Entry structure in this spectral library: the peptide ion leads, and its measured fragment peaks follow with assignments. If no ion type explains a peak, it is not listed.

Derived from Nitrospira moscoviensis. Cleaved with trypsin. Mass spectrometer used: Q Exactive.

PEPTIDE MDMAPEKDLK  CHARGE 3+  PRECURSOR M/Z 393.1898
84.045 = 36 [imm. E-H2O]
84.081 = 44 [imm. K-NH3]
86.097 = 100 [imm. L/I]
102.055 = 16 [imm. E]
104.053 = 62 [imm. M]
129.102 = 73 [y1-H2O]
130.086 = 29 [y1-NH3]
147.112 = 33 [y1]
219.079 = 38 [a2]
247.073 = 22 [b2]
260.196 = 23 [y2]
365.210 = 12 [y6++]
470.221 = 10 [int(PEKD)]
729.407 = 15 [y6]
800.440 = 9 [y7]
Assignment confidence: confident, 99%

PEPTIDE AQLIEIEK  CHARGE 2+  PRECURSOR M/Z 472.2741
84.045 = 12 [imm. E-H2O]
84.081 = 25 [imm. K-NH3]
86.097 = 97 [imm. L/I]
102.055 = 14 [imm. E]
129.102 = 29 [y1-H2O]
130.086 = 16 [y1-NH3]
147.112 = 38 [y1]
172.107 = 9 [a2]
183.075 = 67 [b2-NH3]
200.102 = 100 [b2]
258.143 = 24 [y2-H2O]
276.154 = 27 [y2]
313.188 = 8 [b3]
338.206 = 7 [int(LIE-H2O)]
356.216 = 49 [int(LIE)]
372.175 = 8 [int(EIE)]
389.236 = 24 [y3]
427.750 = 12 [y7-H2O++]
500.268 = 12 [y4-H2O]
518.279 = 26 [y4]
631.362 = 23 [y5]
744.444 = 34 [y6]
Assignment confidence: confident, 99%

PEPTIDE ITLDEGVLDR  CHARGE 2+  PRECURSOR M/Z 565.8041
86.096 = 100 [imm. L/I]
102.055 = 5 [imm. E]
158.092 = 3 [y1-NH3]
175.118 = 25 [y1]
187.143 = 34 [a2]
197.128 = 9 [b2-H2O]
201.123 = 4 [int(LD-CO)]
215.137 = 23 [b2]
229.117 = 4 [int(LD)]
330.164 = 5 [int(TLD)]
403.223 = 4 [y3]
559.317 = 16 [y5]
688.359 = 14 [y6]
803.383 = 26 [y7]
916.472 = 21 [y8]
1017.505 = 10 [y9]
Assignment confidence: confident, 99%

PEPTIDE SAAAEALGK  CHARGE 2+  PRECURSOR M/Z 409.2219
60.045 = 16 [a1]
84.044 = 5 [imm. E-H2O]
84.081 = 12 [imm. K-NH3]
86.096 = 49 [imm. L/I]
102.055 = 7 [imm. E]
115.086 = 15 [int(AA-CO)]
129.101 = 21 [y1-H2O]
130.085 = 4 [y1-NH3]
131.081 = 100 [a2]
143.081 = 16 [int(AA)]
147.112 = 12 [y1]
157.132 = 18 [int(AL-CO)]
159.075 = 54 [b2]
173.091 = 2 [int(AE-CO)]
185.127 = 8 [int(AL)]
186.122 = 4 [y2-H2O]
201.086 = 9 [int(AE)]
204.133 = 21 [y2]
212.101 = 2 [b3-H2O]
230.112 = 9 [b3]
254.112 = 4 [int(AAE-H2O)]
272.122 = 15 [int(AAE)]
317.216 = 12 [y3]
343.159 = 12 [int(AAAE)]
388.253 = 10 [y4]
499.282 = 3 [y5-H2O]
517.293 = 9 [y5]
588.330 = 10 [y6]
659.368 = 14 [y7]
Assignment confidence: confident, 99%

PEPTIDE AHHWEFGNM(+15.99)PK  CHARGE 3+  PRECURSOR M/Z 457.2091
102.056 = 24 [imm. E]
110.072 = 35 [imm. H]
120.081 = 75 [imm. F]
129.103 = 100 [y1-H2O]
130.087 = 28 [y1-NH3]
147.113 = 25 [y1]
159.092 = 62 [imm. W]
209.104 = 17 [b2]
226.155 = 7 [y2-H2O]
244.166 = 26 [y2]
327.206 = 6 [y3-CH4SO]
328.151 = 22 [b3-H2O]
346.163 = 29 [b3]
498.268 = 19 [y5-CH4SO]
532.234 = 6 [b4]
562.269 = 12 [y5]
645.335 = 17 [y6-CH4SO]
661.281 = 5 [b5]
709.330 = 6 [y6]
Assignment confidence: confident, 99%

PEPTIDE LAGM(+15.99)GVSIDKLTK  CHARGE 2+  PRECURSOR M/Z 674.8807
104.054 = 12 [imm. M]
129.103 = 100 [y1-H2O]
130.087 = 27 [y1-NH3]
147.113 = 45 [y1]
157.134 = 21 [a2]
185.130 = 20 [b2]
242.152 = 17 [b3]
248.160 = 12 [y2]
618.336 = 9 [y12++]
804.473 = 11 [y7]
960.563 = 15 [y9]
1101.613 = 11 [b11]
Assignment confidence: confident, 99%